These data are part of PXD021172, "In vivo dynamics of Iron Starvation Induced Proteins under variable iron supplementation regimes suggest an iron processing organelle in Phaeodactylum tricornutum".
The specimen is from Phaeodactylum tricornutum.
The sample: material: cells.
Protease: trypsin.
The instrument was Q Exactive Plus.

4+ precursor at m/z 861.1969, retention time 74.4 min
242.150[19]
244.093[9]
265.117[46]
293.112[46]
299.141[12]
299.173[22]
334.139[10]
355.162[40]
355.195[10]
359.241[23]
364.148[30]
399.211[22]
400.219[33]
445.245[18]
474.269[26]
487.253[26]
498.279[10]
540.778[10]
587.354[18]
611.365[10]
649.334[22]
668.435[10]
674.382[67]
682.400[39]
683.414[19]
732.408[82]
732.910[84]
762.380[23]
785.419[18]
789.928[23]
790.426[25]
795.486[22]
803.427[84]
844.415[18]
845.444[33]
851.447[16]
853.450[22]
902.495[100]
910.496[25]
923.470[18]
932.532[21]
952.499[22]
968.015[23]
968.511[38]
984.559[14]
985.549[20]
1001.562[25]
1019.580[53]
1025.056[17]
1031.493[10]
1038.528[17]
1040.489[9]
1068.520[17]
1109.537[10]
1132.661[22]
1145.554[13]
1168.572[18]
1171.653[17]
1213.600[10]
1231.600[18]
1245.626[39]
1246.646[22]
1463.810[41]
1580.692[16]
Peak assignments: y3 (399.211) | y4 (498.279) | y5 (611.365) | y6 (682.400) | y7 (795.486) | y8 (932.532) | y9 (1019.580) | y10 (1132.661) | y13 (1463.810) | y13^2 (732.408) | y14^2 (789.928) | y16^2 (910.496) | y17^2 (968.015) | b3 (299.173) | b4 (400.219) | b8 (853.450) | b10 (1068.520) | b11 (1231.600) | y9-18 (1001.562) | y15-17^2 (845.444) | b11-18 (1213.600) | PEQ internal (355.162) | PSFI internal (445.245) | y13^2 iso1 (732.910) | y14^2 iso1 (790.426) | y17^2 iso1 (968.511)
Putative peptide: GQLTPEQVSQYYLDLQDPSFISHLALVHSR (high, 90%)
Molecular formula: C155H237N41O48
Organism: Phaeodactylum tricornutum
Neutral mass: 3440.758 Da
Order not fixed by the main ion series: G1-L3, P5-V8, S9-Q10, Y12-L13, L15-Q16, P18-F20, H28-R30
Apparently also in the isolation window: YEAYGWHTQTVDEVVESLDALR, charge 3, m/z 861.08; its peaks: b2 (293.112) | y3 (359.241) | b3 (364.148) | y4 (474.269) | y5 (587.354) | y6 (674.382) | y7 (803.427) | y8 (902.495)